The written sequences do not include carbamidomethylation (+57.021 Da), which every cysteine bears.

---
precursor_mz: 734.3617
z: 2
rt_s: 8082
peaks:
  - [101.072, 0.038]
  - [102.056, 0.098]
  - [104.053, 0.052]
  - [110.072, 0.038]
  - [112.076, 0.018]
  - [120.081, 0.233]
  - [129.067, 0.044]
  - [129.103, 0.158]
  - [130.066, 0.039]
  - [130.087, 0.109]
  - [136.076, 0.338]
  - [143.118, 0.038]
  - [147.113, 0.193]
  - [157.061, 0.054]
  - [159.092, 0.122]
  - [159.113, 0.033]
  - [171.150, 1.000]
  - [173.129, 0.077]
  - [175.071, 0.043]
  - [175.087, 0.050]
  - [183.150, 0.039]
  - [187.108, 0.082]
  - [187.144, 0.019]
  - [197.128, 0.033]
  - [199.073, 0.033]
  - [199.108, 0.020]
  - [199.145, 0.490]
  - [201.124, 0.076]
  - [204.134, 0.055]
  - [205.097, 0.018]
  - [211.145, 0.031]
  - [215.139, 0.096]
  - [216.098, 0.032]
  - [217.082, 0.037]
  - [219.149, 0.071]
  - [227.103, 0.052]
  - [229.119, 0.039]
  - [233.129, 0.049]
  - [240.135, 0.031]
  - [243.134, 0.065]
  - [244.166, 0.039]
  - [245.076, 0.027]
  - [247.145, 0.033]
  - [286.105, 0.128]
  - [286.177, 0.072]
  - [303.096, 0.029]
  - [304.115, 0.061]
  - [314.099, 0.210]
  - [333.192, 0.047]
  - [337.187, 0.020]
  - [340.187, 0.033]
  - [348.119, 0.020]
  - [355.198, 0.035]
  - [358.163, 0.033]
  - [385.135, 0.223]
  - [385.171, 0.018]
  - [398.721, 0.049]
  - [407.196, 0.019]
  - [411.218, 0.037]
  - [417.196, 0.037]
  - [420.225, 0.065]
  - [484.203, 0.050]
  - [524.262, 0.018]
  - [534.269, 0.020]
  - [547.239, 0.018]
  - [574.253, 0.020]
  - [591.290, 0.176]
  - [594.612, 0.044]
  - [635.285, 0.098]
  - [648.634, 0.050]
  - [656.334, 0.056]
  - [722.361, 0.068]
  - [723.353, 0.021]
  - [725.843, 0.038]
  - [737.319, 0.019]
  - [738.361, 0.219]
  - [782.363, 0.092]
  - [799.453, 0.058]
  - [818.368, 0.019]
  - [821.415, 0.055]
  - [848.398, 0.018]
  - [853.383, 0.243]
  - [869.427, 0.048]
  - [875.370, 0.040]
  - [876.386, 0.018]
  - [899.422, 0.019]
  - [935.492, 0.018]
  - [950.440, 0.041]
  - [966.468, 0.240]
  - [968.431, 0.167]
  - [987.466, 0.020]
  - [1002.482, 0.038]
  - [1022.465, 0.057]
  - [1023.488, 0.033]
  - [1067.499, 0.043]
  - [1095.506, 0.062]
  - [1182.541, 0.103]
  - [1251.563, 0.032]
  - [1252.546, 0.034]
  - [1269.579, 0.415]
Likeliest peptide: VVSSELDFGNSWK (99%)
Precursor mass error: +3.2 ppm; Intensity explained: 63%; Taxon: Homo sapiens; Neutral mass: 1466.709 Da; Order taken from the database: none
Fragment matches: 147.113 = y1+, 333.192 = y2+, 420.225 = y3+, 534.269 = y4+, 591.290 = y5+, 738.361 = y6+, 853.383 = y7+, 966.468 = y8+, 1095.506 = y9+, 1182.541 = y10+, 1269.579 = y11+, 635.285 = y11++, 199.145 = b2+, 286.177 = b3+, 129.103 = y1-H2O+, 130.087 = y1-NH3+, 1251.563 = y11-H2O+, 1252.546 = y11-NH3+, 355.198 = b4-H2O+, 171.150 = a2+, 725.843 = p-NH3++, 157.061 = int. SS-H2O, 159.113 = int. VS-CO, 175.071 = int. SS, 187.108 = int. VS, 199.073 = int. SE-H2O, 201.124 = int. LD-CO, 205.097 = int. FG, 215.139 = int. EL-CO, 217.082 = int. SE, 229.119 = int. LD, 243.134 = int. EL, 286.105 = int. SSE-H2O, 304.115 = int. SSE, 358.163 = int. ELD, 417.196 = int. SSEL, 102.056 = imm(E), 120.081 = imm(F), 159.092 = imm(W)

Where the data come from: Biological source: Homo sapiens. The sample: material: colorectal tissue, microdissected cells (FFPE); clinical group: adenoma. Fragmentation technique: HCD.